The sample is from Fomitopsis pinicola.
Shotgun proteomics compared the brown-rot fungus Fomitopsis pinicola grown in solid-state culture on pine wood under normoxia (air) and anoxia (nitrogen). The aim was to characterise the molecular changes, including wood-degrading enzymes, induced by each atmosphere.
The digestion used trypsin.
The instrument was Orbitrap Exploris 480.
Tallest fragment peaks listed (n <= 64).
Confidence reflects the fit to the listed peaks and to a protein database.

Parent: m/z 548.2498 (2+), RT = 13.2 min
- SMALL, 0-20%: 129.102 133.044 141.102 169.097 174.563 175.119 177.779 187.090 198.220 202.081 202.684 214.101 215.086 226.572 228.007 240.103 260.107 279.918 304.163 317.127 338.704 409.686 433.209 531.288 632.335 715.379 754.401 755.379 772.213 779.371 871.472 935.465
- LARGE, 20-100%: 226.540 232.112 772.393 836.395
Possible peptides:
  C[Carbamidomethyl]VGM[Oxidation]TGAVER | 0.99
PTMs: carbamidomethylation on C1 and oxidation on M4 | Elemental formula: C42H74N14O16S2 | Backbone bonds with an ion: 7 of 9 | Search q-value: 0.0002 | Residues whose order the peaks leave open: G6-V8
Ions assigned: {"y1": 175.119, "y2": 304.163, "y5": 531.288, "y6": 632.335, "y7": 779.371, "y8": 836.395, "y9": 935.465, "b2": 260.107, "b3": 317.127, "y7-CH4SO": 715.379, "y8-CH4SO": 772.393, "a1": 133.044, "a2": 232.112}